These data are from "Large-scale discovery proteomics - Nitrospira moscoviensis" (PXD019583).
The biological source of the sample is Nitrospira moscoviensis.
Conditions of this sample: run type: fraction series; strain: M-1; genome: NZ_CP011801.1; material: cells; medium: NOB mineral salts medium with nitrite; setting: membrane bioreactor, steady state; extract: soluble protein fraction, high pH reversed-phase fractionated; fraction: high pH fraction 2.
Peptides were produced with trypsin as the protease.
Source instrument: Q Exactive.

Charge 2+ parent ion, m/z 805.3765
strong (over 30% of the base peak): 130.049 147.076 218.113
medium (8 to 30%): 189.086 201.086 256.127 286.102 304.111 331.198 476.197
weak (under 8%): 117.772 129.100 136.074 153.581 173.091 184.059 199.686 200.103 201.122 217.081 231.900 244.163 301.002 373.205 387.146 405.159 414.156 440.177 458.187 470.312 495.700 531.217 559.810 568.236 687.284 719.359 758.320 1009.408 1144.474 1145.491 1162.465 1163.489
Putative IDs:
  TSDTAGDGTTTATVLAQ | good
Theoretical neutral mass: 1608.7479 Da
Share of listed intensity explained: 70%
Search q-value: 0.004
Taxon: Nitrospira moscoviensis
Measured neutral mass: 1608.738 Da
Stretches of unproven order: T1-S2, G6-V14
Peak assignments: y1-NH3 at 130.049 | y1 at 147.076 | internal TA at 173.091 | b2 at 189.086 | y2-H2O at 200.103 | y2-NH3 at 201.086 | internal TV at 201.122 | internal DT at 217.081 | y2 at 218.113 | b3-H2O at 286.102 | b3 at 304.111 | y3 at 331.198 | internal TATV at 373.205 | b4-H2O at 387.146 | b4 at 405.159 | b5-H2O at 458.187 | b5 at 476.197